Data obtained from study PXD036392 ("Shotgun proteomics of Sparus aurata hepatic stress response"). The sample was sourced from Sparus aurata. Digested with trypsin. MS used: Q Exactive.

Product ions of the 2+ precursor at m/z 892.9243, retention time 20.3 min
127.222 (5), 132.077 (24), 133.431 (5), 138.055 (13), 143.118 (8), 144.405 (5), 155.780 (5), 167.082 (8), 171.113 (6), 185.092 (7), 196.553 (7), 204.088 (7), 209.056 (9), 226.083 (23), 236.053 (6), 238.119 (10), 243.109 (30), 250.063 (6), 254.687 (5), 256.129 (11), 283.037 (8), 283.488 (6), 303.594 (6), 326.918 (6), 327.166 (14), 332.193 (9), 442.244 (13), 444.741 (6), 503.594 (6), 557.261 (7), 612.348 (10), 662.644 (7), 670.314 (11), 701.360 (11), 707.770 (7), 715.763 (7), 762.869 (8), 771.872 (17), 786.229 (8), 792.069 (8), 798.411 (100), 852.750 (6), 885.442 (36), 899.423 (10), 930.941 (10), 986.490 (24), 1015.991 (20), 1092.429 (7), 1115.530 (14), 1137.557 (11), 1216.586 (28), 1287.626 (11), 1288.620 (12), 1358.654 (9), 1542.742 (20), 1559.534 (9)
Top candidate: NQPSAATETSPPSGQGQK
Match probability: 99%
PTMs: none
Monoisotopic mass: 1783.8337 Da
Precursor error: +0.2 ppm
Intensity explained: 62%
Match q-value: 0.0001
Protein's organism: Sparus aurata
What each peak is: 167.08 is int PS-H2O, 185.09 is int PS, 226.08 is b2-NH3, 238.12 is int PSA-H2O, 243.11 is b2, 256.13 is int PSA, 327.17 is int PSAA, 332.19 is y3, 442.24 is y4-H2O, 557.26 is int PSAATE, 670.31 is b7, 701.36 is y7, 762.87 is y16-H2O++, 771.87 is y16++, 798.41 is y8, 885.44 is y9, 986.49 is y10, 1115.53 is y11, 1216.59 is y12, 1287.63 is y13, 1288.62 is y13 isotope, 1358.65 is y14, 1542.74 is y16